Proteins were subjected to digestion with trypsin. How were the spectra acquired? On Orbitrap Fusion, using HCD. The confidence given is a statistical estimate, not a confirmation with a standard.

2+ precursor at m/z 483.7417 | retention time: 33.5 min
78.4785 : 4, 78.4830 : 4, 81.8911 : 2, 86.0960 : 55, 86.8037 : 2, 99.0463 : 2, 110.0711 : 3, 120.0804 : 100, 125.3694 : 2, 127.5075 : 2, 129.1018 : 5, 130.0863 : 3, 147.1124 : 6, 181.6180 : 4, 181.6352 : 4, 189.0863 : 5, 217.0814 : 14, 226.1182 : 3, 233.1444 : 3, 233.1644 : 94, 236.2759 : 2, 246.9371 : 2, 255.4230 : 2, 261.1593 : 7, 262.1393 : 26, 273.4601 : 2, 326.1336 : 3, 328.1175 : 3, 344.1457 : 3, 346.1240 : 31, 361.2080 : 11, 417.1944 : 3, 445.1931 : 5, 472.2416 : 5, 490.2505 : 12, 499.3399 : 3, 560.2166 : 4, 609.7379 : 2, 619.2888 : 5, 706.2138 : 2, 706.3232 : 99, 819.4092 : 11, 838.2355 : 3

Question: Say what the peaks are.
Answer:
* 147.11 = y1 +K
* 262.14 = y2 +D
* 361.21 = y3 +V
* 490.25 = y4 +E
* 619.29 = y5 +E
* 706.32 = y6 +S
* 819.41 = y7 +I
* 261.16 = b2 +FI
* 129.10 = y1-18
* 130.09 = y1-17
* 472.24 = y4-18
* 233.16 = a2
* 189.09 = int SE-28
* 217.08 = int SE
* 326.13 = int EVD-18
* 344.15 = int EVD
* 346.12 = int SEE
* 445.19 = int SEEV
* 86.10 = Imm-L/I
* 120.08 = Imm-F

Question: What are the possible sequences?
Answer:
- FISEEVDK (very high, 99%)

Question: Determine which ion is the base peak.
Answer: The signal at m/z 120.0804 corresponds to Imm-F, namely the immonium ion of phenylalanine.

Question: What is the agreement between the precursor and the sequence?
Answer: The theoretical value, m/z 483.7426, yields a relative error of -1.8 ppm.